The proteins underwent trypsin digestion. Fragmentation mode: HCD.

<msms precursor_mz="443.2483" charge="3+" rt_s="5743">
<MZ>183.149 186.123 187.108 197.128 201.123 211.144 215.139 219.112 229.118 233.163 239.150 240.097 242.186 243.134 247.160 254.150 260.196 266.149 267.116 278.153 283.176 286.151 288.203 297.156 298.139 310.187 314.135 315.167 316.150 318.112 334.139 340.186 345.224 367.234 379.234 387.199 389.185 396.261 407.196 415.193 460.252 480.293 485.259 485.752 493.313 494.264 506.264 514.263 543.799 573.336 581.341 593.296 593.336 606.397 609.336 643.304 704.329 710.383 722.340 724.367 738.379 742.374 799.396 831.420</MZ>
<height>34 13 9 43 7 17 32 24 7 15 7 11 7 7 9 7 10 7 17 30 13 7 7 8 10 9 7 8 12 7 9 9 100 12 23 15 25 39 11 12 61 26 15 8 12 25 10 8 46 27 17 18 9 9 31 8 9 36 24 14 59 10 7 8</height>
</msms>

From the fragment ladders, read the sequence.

A precursor at m/z 443.2483 with charge 3+ means a neutral mass of 1326.723 Da.

y ladder (C-terminus first), start = water + proton (19.018):
y2 278.153: +259.135 = a gap consistent with K + M
y3 407.196: +129.043 = E
y4 506.264: +99.068 = V
y5 593.296: +87.032 = S
y6 722.340: +129.044 = E
Difference between MH+ and the last y ion: 605.39 = a gap (residues unknown)

From a start of one proton (1.007), the b ions read from the N-terminal end:
b2 186.123: +185.116 = a gap consistent with G + K
b3 283.176: +97.053 = P
b4 396.261: +113.085 = L/I
b5 493.313: +97.052 = P
b6 606.397: +113.084 = L/I

Putting the steps together: <gap 185.116>PLPLESVE<gap 259.135>. This is not a full sequence. Each L may be isoleucine.

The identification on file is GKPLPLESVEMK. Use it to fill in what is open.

The gap of 185.116 is GK, calculated 185.116.
The gap of 259.135 is MK, calculated 259.135.
Its calculated mass is 1326.722 Da, and the precursor gives 1326.723.

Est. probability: 0.99
Explained peaks: 186.123 = b2 | 247.160 = b5^2 | 266.149 = b3-17 | 278.153 = y2 | 283.176 = b3 | 298.139 = int ESV-18 | 316.150 = int ESV | 340.186 = int PLE | 379.234 = b4-17 | 389.185 = y3-18 | 396.261 = b4 | 407.196 = y3 | 493.313 = b5 | 506.264 = y4 | 593.296 = y5 | 606.397 = b6 | 704.329 = y6-18 | 722.340 = y6